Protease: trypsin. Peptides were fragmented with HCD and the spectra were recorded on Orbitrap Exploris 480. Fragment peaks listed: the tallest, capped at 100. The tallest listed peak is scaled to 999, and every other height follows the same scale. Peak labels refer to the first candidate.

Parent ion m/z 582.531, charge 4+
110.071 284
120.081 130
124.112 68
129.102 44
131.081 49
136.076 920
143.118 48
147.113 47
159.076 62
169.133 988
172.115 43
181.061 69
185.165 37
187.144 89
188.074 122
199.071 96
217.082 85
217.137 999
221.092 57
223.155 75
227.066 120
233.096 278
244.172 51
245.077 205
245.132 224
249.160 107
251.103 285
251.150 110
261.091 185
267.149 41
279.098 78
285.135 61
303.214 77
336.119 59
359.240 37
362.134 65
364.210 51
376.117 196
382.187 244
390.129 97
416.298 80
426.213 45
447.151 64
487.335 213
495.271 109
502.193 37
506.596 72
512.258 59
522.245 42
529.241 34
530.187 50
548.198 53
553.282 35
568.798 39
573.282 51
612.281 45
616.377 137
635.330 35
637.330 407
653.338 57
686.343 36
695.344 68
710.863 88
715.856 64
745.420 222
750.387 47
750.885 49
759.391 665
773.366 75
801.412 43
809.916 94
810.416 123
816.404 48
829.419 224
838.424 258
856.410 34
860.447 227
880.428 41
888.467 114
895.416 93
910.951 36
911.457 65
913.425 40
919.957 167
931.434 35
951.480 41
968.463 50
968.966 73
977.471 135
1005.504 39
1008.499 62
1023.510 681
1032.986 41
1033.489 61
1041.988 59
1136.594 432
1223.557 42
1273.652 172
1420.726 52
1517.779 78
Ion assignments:
mz,ion
110.071,Imm-H
120.081,Imm-F
129.102,y_1-18
131.081,GT-28 internal
136.076,Imm-Y
147.113,y_1
159.076,GT internal
217.082,ED-28 internal
217.137,a_2
221.092,YG internal
223.155,HI-28 internal
227.066,ED-18 internal
233.096,ME-28 internal
244.172,y_4^2+
245.077,ED internal
245.132,b_2
251.103,DY-28 internal
251.150,HI internal
261.091,ME internal
279.098,DY internal
285.135,FH internal
303.214,y_2
336.119,DYG internal
364.210,y_6-18^2+
376.117,MED internal
382.187,PFH internal
416.298,y_3
487.335,y_4
495.271,PFHI internal
506.596,y_12^3+
512.258,y_8^2+
529.241,HIYD internal
568.798,y_9^2+
616.377,y_5
637.330,y_10^2+
710.863,y_11^2+
745.420,y_6
750.387,y_12-18^2+
750.885,y_12-18^2+ isotope
759.391,y_12^2+
773.366,PFHIYD internal
809.916,y_13^2+
810.416,y_13^2+ isotope
829.419,y_14-18^2+
838.424,y_14^2+
860.447,y_7
910.951,y_15-18^2+
911.457,y_15-18^2+ isotope
919.957,y_15^2+
968.463,y_16-18^2+
968.966,y_16-17^2+
977.471,y_16^2+
1005.504,y_8-18
1023.510,y_8
1032.986,y_17-18^2+
1033.489,y_17-18^2+ isotope
1041.988,y_17^2+
1136.594,y_9
1273.652,y_10
1420.726,y_11
1517.779,y_12
Leading candidate: IMEDYGTPFHIYDEEAIRK (99%)
Mods: none
Molecular formula: C105H155N25O33S
Intensity explained: 76%
Backbone bonds with an ion: 17 of 18
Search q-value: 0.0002